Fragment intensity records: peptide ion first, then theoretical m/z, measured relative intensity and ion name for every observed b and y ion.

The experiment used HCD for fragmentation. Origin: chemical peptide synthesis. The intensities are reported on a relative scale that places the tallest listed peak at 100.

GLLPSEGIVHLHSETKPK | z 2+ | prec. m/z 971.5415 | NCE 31
147.113 5 y1
171.113 16 b2
244.166 50 y2
284.197 9 b3
372.261 6 y3
381.250 1 b4
473.308 7 y4
538.796 2 y9 2+
597.324 2 b6
602.351 2 y5
654.346 4 b7
673.383 6 y12 2+
689.383 13 y6
735.391 1 b14 2+
737.904 4 y13 2+
767.430 2 b8
781.420 4 y14 2+
826.442 19 y7
829.947 100 y15 2+
849.962 4 b16 2+
866.498 2 b9
886.489 13 y16 2+
898.489 2 b17 2+
939.526 12 y8
1003.557 6 b10
1076.585 19 y9
1116.641 6 b11
1175.653 18 y10
1253.700 3 b12
1288.737 3 y11
1345.759 11 y12
1469.775 2 b14
1474.801 3 y13
1561.833 5 y14
1658.886 27 y15
1698.917 9 b16

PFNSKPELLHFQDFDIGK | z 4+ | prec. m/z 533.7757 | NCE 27
147.113 17 y1
204.134 23 y2
245.128 23 b2
317.218 53 y3
359.171 12 b3
437.568 3 b11 3+
446.203 4 b4
480.254 23 b12 3+
485.237 13 y8 2+
518.596 16 b13 3+
520.268 35 y13 3+
553.767 5 y9 2+
574.298 6 b5
579.314 17 y5
582.314 20 b10 2+
591.977 6 y15 3+
605.962 59 b15 3+
629.992 60 y16 3+
655.848 12 b11 2+
666.851 6 y11 2+
679.014 100 y17 3+
694.341 30 y6
731.372 11 y12 2+
777.391 5 b13 2+
779.899 75 y13 2+
822.399 11 y7
908.439 35 b15 2+
969.468 15 y8

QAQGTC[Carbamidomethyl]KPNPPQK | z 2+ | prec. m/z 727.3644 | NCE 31
200.103 8 b2
328.162 10 b3
372.224 16 y3
469.277 100 y4
563.787 10 y10 2+
627.817 34 y11 2+
663.335 15 y12 2+
680.373 53 y6
1126.567 37 y10
1254.626 12 y11

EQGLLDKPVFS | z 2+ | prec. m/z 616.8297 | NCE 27
106.050 18 y1
253.118 100 y2
258.108 49 b2
315.130 26 b3
352.187 1 y3
403.226 3 y7 2+
428.214 17 b4
441.240 4 b8 2+
449.239 50 y4
459.768 1 y8 2+
488.279 1 y9 2+
490.774 4 b9 2+
541.298 10 b5
552.308 4 y10 2+
564.308 5 b10 2+
577.334 28 y5
656.325 5 b6
692.361 75 y6
784.420 3 b7
805.445 97 y7
881.473 1 b8
918.529 10 y8
975.551 72 y9
980.541 25 b9
1127.609 3 b10

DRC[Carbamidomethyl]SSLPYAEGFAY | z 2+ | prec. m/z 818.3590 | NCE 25
182.081 14 y1
253.118 34 y2
272.135 2 b2
400.187 5 y3
408.687 3 b7 2+
432.166 1 b3
457.208 5 y4
490.219 4 b8 2+
519.198 2 b4
525.737 17 b9 2+
586.251 8 y5
590.259 19 b10 2+
606.230 6 b5
618.769 50 b11 2+
657.288 7 y6
692.304 23 b12 2+
719.314 100 b6
727.822 19 b13 2+
816.367 2 b7
820.351 1 y7
917.404 39 y8
979.430 22 b8
1030.488 2 y9
1050.467 24 b9
1179.510 22 b10
1236.531 27 b11
1383.600 8 b12
1454.637 1 b13

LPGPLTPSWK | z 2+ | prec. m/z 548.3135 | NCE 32
147.113 6 y1
211.144 11 b2
268.166 5 b3
333.192 4 y2
365.218 4 b4
414.734 32 y7 2+
420.224 2 y3
443.245 4 y8 2+
478.302 1 b5
491.771 100 y9 2+
517.277 27 y4
579.350 1 b6
618.325 14 y5
731.409 6 y6
763.435 2 b8
828.461 16 y7
885.483 47 y8
949.514 1 b9
982.536 10 y9

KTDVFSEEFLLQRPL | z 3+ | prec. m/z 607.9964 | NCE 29
132.102 1 y1
229.155 20 y2
257.161 2 y4 2+
313.703 13 y5 2+
339.676 1 b6 2+
345.177 2 b3
370.245 6 y6 2+
385.256 26 y3
404.198 1 b7 2+
443.779 3 y7 2+
444.245 7 b4
468.719 6 b8 2+
513.314 88 y4
542.253 3 b9 2+
591.314 9 b5
598.795 1 b10 2+
626.398 100 y5
678.346 5 b6
739.482 36 y6
797.417 11 b13 2+
807.388 13 b7
886.551 12 y7
936.431 38 b8
1015.594 3 y8
1083.499 34 b9
1144.636 1 y9
1196.583 15 b10
1309.667 2 b11

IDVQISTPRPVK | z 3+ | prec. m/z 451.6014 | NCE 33
147.113 10 y1
229.118 24 b2
246.181 1 y2
298.698 4 y5 2+
328.187 3 b3
343.234 5 y3
349.221 3 y6 2+
392.737 3 y7 2+
449.279 5 y8 2+
456.245 4 b4
499.335 2 y4
513.309 4 y9 2+
562.843 2 y10 2+
569.329 2 b5
596.388 45 y5
620.356 4 y11 2+
656.361 10 b6
697.436 19 y6
784.468 100 y7
897.552 60 y8
1025.610 11 y9